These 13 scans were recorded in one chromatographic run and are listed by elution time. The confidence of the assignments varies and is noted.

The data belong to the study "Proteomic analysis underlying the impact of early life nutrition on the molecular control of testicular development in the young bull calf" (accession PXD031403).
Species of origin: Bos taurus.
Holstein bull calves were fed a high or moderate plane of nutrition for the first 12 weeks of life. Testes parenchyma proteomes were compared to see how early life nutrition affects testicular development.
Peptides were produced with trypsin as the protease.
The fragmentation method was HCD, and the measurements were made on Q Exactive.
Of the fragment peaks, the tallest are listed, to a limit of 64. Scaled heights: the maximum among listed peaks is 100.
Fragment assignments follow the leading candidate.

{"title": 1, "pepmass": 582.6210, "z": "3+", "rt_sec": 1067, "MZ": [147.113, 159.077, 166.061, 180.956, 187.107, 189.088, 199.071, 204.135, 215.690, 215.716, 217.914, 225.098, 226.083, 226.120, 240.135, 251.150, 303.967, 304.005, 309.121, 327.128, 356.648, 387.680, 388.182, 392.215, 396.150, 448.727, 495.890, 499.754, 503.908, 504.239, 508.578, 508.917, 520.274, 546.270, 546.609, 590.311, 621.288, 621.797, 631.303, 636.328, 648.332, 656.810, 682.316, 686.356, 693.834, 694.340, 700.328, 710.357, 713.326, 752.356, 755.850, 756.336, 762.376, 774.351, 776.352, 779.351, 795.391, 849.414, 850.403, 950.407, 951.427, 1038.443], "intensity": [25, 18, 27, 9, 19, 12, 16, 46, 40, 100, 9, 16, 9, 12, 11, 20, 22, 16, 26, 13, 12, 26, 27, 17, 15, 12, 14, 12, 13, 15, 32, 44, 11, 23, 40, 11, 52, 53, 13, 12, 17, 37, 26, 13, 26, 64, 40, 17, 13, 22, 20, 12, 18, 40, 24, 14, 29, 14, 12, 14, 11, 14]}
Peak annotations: 147.113 y1, 392.215 y4, 520.274 y5, 648.332 y6, 762.376 y7, 849.414 y8, 682.316 b6, 448.727 b8 2+, 631.303 y6-NH3
Peptide call: VTNHTELTSNQQSASK selected as M+1
Certainty: strong, 90%
Share of listed intensity explained: 11%
From protein: Adenomatous polyposis coli protein (APC, A0A3Q1LMC7)
Stretches of unproven order: V1-E6, L7-T8, S13-S15

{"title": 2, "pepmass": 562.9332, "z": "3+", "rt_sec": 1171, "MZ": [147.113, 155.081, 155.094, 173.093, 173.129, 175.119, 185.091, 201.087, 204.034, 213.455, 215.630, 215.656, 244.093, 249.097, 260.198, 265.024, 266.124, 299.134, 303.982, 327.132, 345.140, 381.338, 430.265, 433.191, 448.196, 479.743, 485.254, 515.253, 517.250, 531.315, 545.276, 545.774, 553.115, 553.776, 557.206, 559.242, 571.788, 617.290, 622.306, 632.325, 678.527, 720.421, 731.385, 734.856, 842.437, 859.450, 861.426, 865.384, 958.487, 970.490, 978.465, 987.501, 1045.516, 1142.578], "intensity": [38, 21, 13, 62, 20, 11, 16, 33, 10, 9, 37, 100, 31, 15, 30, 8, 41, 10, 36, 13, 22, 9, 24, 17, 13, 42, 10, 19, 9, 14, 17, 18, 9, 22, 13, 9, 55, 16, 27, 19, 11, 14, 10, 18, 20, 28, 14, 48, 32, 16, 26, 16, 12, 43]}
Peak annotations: 147.113 y1, 430.265 y3, 531.315 y4, 861.426 y7, 958.487 y8, 479.743 y8 2+, 1045.516 y9, 1142.578 y10, 571.788 y10 2+, 622.306 y11 2+, 201.087 b2, 734.856 y14-H2O 2+, 173.093 a2, 244.093 internal DGA, 299.134 internal PSN, 327.132 internal NET-H2O, 345.140 internal NET
Peptide call: AEDGATPSPSNETPK(cm)K
Certainty: moderate, 70%
Not ruled out: something unlisted - very weak, 30%

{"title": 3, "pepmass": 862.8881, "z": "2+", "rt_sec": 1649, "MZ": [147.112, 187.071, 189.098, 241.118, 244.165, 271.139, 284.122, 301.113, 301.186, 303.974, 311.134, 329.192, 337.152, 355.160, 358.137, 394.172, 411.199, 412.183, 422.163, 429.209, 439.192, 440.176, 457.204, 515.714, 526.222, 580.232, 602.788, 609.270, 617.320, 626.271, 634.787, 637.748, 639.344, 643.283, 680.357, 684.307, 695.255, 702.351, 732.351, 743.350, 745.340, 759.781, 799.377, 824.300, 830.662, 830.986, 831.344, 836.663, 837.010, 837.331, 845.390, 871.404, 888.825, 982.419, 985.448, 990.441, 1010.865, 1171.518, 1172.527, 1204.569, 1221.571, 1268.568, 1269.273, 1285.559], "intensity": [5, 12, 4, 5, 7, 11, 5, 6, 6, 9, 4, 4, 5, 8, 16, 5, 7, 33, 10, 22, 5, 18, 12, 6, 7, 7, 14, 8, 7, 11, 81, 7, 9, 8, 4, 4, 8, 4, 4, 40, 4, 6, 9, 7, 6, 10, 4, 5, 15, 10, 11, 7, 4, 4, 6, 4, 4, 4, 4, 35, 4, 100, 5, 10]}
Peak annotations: 329.192 y3, 743.350 y7, 871.404 y9, 985.448 y10, 1171.518 y12, 1268.568 y13, 634.787 y13 2+, 187.071 b2, 301.113 b3, 358.137 b4, 457.204 b5, 982.419 b11, 1204.569 y13-CH4SO, 602.788 y13-CH4SO 2+, 626.271 y13-NH3 2+, 439.192 b5-H2O, 440.176 b5-NH3, 837.331 b9-NH3, 429.209 a5, 271.139 internal NGV, 284.122 internal PGE, 526.222 internal PGENGA, 1172.527 y12 isotope
Peptide call: GENGVPGENGAP(ox)GPM(ox)GPR
Certainty: weak, 50%
Not ruled out: GENGVPGENGAP(ox)GP(ox)MGPR - very weak, 10%; GENGVPGENGAP(ox)GPMGP(ox)R - very weak, 5%; something unlisted - very weak, 35%

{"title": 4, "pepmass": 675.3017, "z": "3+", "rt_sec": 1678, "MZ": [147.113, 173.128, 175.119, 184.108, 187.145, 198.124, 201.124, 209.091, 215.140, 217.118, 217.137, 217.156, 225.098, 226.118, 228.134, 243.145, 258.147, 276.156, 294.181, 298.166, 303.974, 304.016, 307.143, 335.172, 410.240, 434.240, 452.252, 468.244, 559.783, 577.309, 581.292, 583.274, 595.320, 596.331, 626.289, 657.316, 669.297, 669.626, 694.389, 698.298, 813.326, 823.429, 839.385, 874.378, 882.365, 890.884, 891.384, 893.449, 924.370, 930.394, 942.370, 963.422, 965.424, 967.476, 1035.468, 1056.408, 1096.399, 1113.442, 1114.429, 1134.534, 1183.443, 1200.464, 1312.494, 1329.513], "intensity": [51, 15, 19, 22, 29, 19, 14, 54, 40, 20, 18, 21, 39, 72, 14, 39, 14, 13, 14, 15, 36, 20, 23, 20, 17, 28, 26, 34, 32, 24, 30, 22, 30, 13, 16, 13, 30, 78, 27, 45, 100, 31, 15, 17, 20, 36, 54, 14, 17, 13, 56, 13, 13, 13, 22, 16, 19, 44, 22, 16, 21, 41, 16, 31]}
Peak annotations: 147.113 y1, 294.181 y2, 468.244 y4, 583.274 y5, 698.298 y6, 813.326 y7, 942.370 y8, 1056.408 y9, 1113.442 y10, 1200.464 y11, 1329.513 y12, 890.884 y17 2+, 243.145 b2, 595.320 b6, 298.166 b6 2+, 694.389 b7, 823.429 b8, 967.476 b10, 924.370 y8-H2O, 1096.399 y10-NH3, 1183.443 y11-NH3, 1312.494 y12-NH3, 882.365 y17-NH3 2+, 226.118 b2-NH3, 577.309 b6-H2O, 930.394 b18-NH3 2+, 669.297 prec-NH3 3+, 173.128 internal TV-CO, 201.124 internal TV, 452.252 internal PGPTV, 581.292 internal PGPTVE, 669.626 prec-NH3 3+ isotope, 891.384 y17 2+ isotope
Peptide call: NKPGPTVESGNEDDDSSFK selected as M+1
Certainty: very strong, 99%
Share of listed intensity explained: 62%
From protein: Eukaryotic translation initiation factor 5B (EIF5B, F1N6Y7)
Stretches of unproven order: N1-K2, P3-T6

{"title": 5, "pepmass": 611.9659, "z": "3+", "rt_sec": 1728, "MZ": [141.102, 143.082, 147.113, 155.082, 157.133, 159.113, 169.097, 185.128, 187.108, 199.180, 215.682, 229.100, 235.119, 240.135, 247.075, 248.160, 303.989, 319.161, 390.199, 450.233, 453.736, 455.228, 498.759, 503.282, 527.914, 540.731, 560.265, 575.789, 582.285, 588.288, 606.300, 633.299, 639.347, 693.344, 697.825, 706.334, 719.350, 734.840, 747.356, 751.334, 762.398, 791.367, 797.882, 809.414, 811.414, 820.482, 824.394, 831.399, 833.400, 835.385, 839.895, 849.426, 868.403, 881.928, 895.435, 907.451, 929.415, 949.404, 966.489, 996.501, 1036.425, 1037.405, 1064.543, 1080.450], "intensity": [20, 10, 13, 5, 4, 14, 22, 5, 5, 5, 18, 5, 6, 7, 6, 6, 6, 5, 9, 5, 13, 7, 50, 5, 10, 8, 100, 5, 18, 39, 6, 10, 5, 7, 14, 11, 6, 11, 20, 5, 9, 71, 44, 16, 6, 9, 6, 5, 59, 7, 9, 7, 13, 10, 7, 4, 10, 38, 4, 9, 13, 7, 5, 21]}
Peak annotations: 147.113 y1, 693.344 y7, 575.789 y11 2+, 633.299 y12 2+, 697.825 y13 2+, 747.356 y14 2+, 797.882 y15 2+, 833.400 y16 2+, 881.928 y17 2+, 588.288 y17 3+, 169.097 b2, 240.135 b3, 824.394 y16-H2O 2+, 835.385 b17-H2O 2+, 141.102 a2
Peptide call: APATVEDRVSDSATASEK
Certainty: very strong, 99%
Share of listed intensity explained: 31%
From protein: Golgi reassembly stacking protein 2 (GORASP2, A0A3Q1MS08)
Stretches of unproven order: R8-D11, S12-E17

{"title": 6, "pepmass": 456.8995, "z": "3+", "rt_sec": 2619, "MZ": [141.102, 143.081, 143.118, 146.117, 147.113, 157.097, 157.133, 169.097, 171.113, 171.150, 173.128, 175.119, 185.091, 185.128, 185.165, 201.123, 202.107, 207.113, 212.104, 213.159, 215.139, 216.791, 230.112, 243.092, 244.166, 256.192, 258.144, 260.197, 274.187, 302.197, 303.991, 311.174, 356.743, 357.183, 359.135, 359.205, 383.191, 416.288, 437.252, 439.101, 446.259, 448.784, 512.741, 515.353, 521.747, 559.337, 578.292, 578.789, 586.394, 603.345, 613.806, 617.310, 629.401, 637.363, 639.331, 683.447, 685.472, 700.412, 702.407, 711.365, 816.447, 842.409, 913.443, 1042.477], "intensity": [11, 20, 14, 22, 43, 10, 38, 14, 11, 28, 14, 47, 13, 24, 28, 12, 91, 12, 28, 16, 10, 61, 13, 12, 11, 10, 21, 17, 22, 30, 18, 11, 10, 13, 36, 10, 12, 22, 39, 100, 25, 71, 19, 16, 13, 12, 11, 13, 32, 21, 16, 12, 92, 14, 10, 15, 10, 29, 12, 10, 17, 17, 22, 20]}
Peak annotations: 147.113 y1, 711.365 y5, 842.409 y6, 913.443 y7, 1042.477 y8, 521.747 y8 2+, 578.292 y9 2+, 613.806 y10 2+, 143.081 b2, 512.741 y8-H2O 2+, 578.789 y9 2+ isotope
Peptide call: AAALEAMK(cam)DYTK
Certainty: very weak, 35%
Not ruled out: something unlisted - moderate, 65%

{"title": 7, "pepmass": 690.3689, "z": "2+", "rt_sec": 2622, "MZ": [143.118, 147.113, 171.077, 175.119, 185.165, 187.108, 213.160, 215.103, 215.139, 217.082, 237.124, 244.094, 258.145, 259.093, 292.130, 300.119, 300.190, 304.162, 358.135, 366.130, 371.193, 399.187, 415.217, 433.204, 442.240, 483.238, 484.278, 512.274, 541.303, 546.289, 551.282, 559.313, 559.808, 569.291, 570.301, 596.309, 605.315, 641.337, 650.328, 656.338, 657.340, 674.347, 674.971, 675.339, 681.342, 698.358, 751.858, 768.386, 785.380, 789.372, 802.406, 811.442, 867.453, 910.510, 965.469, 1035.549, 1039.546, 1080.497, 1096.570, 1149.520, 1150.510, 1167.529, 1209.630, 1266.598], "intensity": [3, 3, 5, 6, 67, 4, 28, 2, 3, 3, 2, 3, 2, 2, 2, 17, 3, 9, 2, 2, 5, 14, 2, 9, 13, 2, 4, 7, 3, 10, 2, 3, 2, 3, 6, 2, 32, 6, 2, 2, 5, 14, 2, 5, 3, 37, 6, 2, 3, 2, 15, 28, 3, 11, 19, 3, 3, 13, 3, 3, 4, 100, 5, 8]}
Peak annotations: 175.119 y1, 442.240 y4, 570.301 y5, 641.337 y6, 698.358 y7, 811.442 y8, 910.510 y9, 1039.546 y10, 1096.570 y11, 1209.630 y12, 605.315 y12 2+, 569.291 b6, 596.309 y12-H2O 2+, 551.282 b6-H2O, 143.118 a2, 300.119 internal P(ox)GE, 399.187 internal P(ox)GEV, 512.274 internal P(ox)GEVL
Peptide call: GLP(ox)GEVLGAQP(ox)GPR
Certainty: moderate, 65%
Not ruled out: GLP(ox)GEVLGAQPGP(ox)R - very weak, 5%; something unlisted - very weak, 30%

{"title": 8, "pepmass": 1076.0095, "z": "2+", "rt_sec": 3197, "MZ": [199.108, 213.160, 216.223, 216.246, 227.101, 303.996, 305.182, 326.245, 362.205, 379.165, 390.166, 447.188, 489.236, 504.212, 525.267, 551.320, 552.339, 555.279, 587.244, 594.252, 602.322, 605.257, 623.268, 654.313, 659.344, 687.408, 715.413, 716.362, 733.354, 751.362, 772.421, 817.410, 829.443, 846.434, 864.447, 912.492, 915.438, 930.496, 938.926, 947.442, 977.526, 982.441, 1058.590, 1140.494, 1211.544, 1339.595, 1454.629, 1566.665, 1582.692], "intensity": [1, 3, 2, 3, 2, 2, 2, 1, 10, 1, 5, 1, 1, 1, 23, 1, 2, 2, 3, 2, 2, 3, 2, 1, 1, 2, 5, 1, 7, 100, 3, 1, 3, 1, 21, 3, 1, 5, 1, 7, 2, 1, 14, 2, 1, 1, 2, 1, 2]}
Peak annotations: 594.252 y5, 982.441 y8, 1140.494 y10, 1211.544 y11, 1339.595 y12, 1454.629 y13, 1582.692 y14, 947.442 y17 2+, 915.438 y17-CH4SO 2+, 938.926 y17-NH3 2+, 551.320 b6-H2O
Peptide call: ASVPTIQDQASAM(ox)QLSQ(deam)C(cam)AK
Certainty: weak, 45%
Not ruled out: something unlisted - weak, 55%

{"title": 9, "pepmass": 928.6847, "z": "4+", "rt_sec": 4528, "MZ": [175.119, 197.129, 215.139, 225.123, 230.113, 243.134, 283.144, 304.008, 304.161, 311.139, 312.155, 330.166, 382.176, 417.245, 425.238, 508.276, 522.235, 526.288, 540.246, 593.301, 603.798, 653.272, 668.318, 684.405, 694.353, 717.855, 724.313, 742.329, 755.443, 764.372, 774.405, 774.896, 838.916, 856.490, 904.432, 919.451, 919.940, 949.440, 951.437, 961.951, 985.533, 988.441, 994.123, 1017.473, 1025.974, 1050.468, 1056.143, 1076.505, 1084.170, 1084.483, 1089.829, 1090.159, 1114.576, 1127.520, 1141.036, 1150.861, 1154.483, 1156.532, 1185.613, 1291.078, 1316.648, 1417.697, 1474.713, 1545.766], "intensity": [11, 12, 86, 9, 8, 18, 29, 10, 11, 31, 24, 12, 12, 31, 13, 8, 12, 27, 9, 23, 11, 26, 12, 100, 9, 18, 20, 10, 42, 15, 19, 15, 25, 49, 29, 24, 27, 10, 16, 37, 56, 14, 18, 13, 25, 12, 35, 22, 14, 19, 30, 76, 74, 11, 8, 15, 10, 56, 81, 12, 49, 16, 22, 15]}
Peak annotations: 593.301 y5, 949.440 y9, 603.798 y11 2+, 668.318 y12 2+, 717.855 y13 2+, 838.916 y15 2+, 904.432 y16 2+, 961.951 y17 2+, 1025.974 y18 2+, 1076.505 y19 2+, 1291.078 y23 2+, 243.134 b2, 330.166 b3, 1185.613 b10, 951.437 b16 2+, 1017.473 y18-NH3 2+, 225.123 b2-H2O, 312.155 b3-H2O, 425.238 b4-H2O, 526.288 b5-H2O, 215.139 a2
Peptide call: EISLTWQRNGEDQTQDMELVETRPSGDGNFQK selected as M+3
Certainty: weak, 45%
Not ruled out: EISLTWQRN(deam)GEDQTQDMELVETRPSGDGNFQK selected as M+2 - weak, 40%; something unlisted - very weak, 15%

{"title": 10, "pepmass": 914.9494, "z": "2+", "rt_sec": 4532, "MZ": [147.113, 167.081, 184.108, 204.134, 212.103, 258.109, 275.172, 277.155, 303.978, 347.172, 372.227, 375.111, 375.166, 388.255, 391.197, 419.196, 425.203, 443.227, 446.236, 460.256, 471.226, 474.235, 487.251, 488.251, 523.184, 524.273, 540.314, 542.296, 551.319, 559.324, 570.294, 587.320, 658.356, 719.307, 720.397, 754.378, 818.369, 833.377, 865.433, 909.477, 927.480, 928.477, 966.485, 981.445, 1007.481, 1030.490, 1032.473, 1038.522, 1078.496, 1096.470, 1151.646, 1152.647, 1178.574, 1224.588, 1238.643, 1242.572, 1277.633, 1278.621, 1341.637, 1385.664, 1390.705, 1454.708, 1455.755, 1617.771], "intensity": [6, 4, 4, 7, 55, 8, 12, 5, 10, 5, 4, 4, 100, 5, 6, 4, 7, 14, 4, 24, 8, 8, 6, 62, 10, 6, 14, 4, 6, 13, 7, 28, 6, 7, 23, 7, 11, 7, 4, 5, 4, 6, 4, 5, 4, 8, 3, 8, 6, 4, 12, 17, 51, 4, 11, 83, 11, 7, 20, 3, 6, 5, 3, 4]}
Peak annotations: 147.113 y1, 425.203 y3, 524.273 y4, 720.397 y6, 1030.490 y8, 1242.572 y10, 1341.637 y11, 1454.708 y12, 1617.771 y13, 212.103 b2, 375.166 b3, 488.251 b4, 587.320 b5, 1178.574 y10-CH4SO, 1277.633 y11-CH4SO, 471.226 b4-NH3, 570.294 b5-NH3, 184.108 a2, 347.172 a3, 460.256 a4, 559.324 a5, 277.155 internal YI, 391.197 internal NYI, 523.184 internal PDYM(ox), 719.307 internal PDYM(ox)PV
Peptide call: PNYIVPDYM(ox)PVVYDK
Certainty: very strong, 98%
Share of listed intensity explained: 68%
From protein: Cytoplasmic dynein 1 heavy chain 1 (DYNC1H1, E1BDX8)
Stretches of unproven order: P1-N2, P6-D7, Y8-M9, P10-V11, Y13-D14

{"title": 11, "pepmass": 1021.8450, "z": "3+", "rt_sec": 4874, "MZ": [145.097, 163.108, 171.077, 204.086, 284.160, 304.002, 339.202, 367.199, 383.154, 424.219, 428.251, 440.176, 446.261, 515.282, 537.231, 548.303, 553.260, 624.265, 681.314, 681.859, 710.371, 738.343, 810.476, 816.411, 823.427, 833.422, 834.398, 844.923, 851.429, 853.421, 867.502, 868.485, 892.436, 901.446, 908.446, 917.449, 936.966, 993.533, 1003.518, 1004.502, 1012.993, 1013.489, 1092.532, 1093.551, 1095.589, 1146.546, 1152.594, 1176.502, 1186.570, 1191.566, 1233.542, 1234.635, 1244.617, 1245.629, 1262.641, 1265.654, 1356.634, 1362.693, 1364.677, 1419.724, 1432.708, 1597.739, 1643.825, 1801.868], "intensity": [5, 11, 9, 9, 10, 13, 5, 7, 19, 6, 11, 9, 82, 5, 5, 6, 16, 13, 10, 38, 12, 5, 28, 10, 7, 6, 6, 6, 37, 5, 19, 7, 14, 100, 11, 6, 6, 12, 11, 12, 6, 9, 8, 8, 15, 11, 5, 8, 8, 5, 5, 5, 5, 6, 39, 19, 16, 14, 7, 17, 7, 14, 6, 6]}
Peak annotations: 810.476 y8, 867.502 y9, 1095.589 y11, 548.303 y11 2+, 1152.594 y12, 1265.654 y13, 1362.693 y14, 681.859 y14 2+, 1419.724 y15, 710.371 y15 2+, 816.411 y17 2+, 844.923 y18 2+, 1801.868 y19, 901.446 y19 2+, 936.966 y20 2+, 284.160 b3, 851.429 b9, 908.446 b10, 1262.641 b14, 1432.708 b16, 892.436 y19-H2O 2+, 1012.993 y22-H2O 2+, 1013.489 y22-NH3 2+, 833.422 b9-H2O, 834.398 b9-NH3, 1003.518 b11-H2O, 1004.502 b11-NH3, 1244.617 b14-H2O, 1245.629 b14-NH3, 823.427 a9, 171.077 internal P(ox)G, 367.199 internal P(ox)GPV, 424.219 internal P(ox)GPVG, 440.176 internal P(ox)GPDG, 537.231 internal P(ox)GPDGP, 553.260 internal P(ox)GPVGE
Peptide call: GIP(ox)GPVGEQGLP(ox)GAP(ox)GPDGPP(ox)GPMGPP(ox)GLP(ox)GLK
Certainty: very weak, 35%
Not ruled out: something unlisted - moderate, 65%

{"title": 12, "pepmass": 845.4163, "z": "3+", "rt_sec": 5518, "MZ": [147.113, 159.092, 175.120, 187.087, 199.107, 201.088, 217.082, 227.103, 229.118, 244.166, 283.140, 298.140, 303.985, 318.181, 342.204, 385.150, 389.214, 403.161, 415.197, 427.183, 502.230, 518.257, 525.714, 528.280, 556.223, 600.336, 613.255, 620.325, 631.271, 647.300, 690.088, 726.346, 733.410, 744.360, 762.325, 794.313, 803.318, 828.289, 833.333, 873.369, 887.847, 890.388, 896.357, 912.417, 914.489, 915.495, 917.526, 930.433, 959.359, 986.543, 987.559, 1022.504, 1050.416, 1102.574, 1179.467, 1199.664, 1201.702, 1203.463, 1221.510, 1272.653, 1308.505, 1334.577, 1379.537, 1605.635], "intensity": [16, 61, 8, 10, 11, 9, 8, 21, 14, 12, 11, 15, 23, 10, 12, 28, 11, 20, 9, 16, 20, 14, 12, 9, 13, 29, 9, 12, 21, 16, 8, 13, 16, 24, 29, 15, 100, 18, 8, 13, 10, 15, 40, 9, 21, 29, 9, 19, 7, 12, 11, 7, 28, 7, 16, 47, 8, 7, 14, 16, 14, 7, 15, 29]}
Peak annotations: 147.113 y1, 620.325 y6, 733.410 y7, 917.526 y9, 1199.664 y12, 600.336 y12 2+, 833.333 b8, 1334.577 b13
Peptide call: FSPEGGEETESAIPGQAILEAATTK selected as M+1
Certainty: strong, 90%
Share of listed intensity explained: 13%
From protein: Myosin IXB (MYO9B, E1BNV7)
Stretches of unproven order: F1-E8, T9-I13, P14-Q16, A17-I18, E20-T24

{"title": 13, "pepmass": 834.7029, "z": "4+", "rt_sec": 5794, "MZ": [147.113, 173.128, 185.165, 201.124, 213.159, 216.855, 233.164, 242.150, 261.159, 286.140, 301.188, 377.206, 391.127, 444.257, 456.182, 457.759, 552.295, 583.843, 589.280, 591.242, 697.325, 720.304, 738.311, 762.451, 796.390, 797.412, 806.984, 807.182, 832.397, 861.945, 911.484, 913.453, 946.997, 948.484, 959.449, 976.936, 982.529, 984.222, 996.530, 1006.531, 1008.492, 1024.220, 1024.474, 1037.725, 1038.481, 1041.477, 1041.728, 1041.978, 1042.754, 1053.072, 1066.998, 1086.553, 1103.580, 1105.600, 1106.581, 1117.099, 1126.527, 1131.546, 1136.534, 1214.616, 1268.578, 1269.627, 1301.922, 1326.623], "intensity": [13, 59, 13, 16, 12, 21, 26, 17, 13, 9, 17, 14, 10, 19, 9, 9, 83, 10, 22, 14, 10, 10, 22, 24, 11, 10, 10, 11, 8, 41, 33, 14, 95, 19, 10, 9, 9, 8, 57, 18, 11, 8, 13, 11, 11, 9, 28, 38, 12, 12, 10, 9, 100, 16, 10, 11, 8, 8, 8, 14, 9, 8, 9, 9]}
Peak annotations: 456.182 y4, 697.325 y6, 796.390 y7, 1006.531 y9, 1103.580 y10, 552.295 y10 2+, 213.159 b2, 762.451 b7, 861.945 b16 2+, 911.484 b17 2+, 946.997 b18 2+, 996.530 b19 2+, 1053.072 b20 2+, 1117.099 b21 2+, 1086.553 y10-NH3, 1214.616 y11-NH3, 185.165 a2, 242.150 internal LQ
Peptide call: VLLEAHVPLPHGTDNEVAVLQPPLVQLHEGN
Certainty: strong, 90%
Share of listed intensity explained: 47%
From protein: Collagen type XVIII alpha 1 chain (COL18A1, F1N6W9)
Stretches of unproven order: V1-L2, L3-V7, P8-E16, P23-L24, Q26-L27, H28-N31